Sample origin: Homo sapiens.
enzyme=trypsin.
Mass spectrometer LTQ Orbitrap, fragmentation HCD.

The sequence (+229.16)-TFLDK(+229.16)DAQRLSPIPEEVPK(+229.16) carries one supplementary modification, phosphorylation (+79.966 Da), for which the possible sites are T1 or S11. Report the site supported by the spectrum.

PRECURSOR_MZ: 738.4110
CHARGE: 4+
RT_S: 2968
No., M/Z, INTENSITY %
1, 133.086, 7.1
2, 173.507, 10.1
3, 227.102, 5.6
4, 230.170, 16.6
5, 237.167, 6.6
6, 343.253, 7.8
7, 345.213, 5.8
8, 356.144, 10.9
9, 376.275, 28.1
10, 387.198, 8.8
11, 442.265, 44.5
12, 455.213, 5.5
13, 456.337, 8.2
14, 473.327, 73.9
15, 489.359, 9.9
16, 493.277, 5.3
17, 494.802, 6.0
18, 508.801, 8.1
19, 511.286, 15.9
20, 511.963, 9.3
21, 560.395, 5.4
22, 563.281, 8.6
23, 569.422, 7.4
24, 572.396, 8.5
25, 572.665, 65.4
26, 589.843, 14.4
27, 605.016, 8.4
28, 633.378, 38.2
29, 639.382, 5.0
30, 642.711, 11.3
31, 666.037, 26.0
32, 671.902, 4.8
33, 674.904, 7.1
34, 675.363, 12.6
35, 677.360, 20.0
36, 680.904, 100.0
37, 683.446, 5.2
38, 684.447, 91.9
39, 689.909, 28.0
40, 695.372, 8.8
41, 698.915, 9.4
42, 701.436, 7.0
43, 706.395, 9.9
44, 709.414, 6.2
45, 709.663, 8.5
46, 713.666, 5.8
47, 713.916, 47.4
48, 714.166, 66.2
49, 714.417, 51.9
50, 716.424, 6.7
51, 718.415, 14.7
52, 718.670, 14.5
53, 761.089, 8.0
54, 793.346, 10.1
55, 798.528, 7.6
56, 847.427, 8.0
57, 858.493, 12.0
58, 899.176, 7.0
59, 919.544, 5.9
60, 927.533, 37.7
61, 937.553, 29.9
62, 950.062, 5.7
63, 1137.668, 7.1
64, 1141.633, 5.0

The location is S11: (+229.16)-TFLDK(+229.16)DAQRLS(+79.97)PIPEEVPK(+229.16). Judged by b9 3+ at 511.963, b6 2+ at 589.843 and b4 at 706.395, the fit is to S11 and not to T1.

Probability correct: 0.99
Labelled peaks: 230.170 [intact tag]; 237.167 [y2 2+]; 356.144 [internal PEE]; 376.275 [y1]; 455.213 [internal PEEV]; 473.327 [y2]; 511.963 [b9 3+]; 572.396 [y3]; 589.843 [b6 2+]; 675.363 [b13 3+]; 701.436 [y4]; 706.395 [b4]; 713.916 [parent-H3PO4 4+]; 714.166 [parent-H3PO4 4+ M+1]; 714.417 [parent-H3PO4 4+ M+2]; 858.493 [b11-H3PO4 2+]; 927.533 [y6]; 1137.668 [y8]